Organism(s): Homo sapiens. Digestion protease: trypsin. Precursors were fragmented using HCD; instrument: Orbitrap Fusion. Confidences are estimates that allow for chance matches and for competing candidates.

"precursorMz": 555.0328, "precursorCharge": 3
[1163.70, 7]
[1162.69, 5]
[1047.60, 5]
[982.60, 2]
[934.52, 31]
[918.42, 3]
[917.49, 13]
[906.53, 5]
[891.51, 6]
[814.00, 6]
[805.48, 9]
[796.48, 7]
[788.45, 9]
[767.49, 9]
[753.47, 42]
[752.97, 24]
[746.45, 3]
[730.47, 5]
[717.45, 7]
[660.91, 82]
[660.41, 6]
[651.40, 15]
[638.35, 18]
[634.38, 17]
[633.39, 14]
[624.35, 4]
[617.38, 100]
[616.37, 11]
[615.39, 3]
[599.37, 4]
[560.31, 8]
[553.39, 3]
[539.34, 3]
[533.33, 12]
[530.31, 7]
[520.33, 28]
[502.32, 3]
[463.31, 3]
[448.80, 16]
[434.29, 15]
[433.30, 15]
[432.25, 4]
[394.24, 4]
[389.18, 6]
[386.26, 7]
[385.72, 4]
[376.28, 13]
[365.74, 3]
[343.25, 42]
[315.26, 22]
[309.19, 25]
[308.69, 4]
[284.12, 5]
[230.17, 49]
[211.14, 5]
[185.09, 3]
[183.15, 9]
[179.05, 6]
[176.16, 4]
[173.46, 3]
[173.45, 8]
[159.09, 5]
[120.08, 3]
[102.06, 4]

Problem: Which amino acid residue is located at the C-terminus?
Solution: Lysine [K].

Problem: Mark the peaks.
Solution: y1 +K(tmt) 376.28, y2 +Y 539.34, y3++ +K(tmt) 448.80, b1 +(tmt)-L 343.25, b3 +PI 553.39, b5 +VD 767.49, a1 315.26, cleaved tag 230.17

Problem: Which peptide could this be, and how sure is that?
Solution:
1. (tmt)-LPIVDK(tmt)YK(tmt) - 99%

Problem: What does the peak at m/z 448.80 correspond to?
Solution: m/z 448.80 is due to y3++, that is, the last 3 residues (KYK), charge 2+.

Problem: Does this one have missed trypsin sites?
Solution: 1, located after K6.

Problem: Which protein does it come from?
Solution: Eukaryotic peptide chain release factor GTP-binding subunit ERF3B (GSPT2, Q8IYD1), residues 433 to 440; the same sequence is also encoded elsewhere (other genes: 1).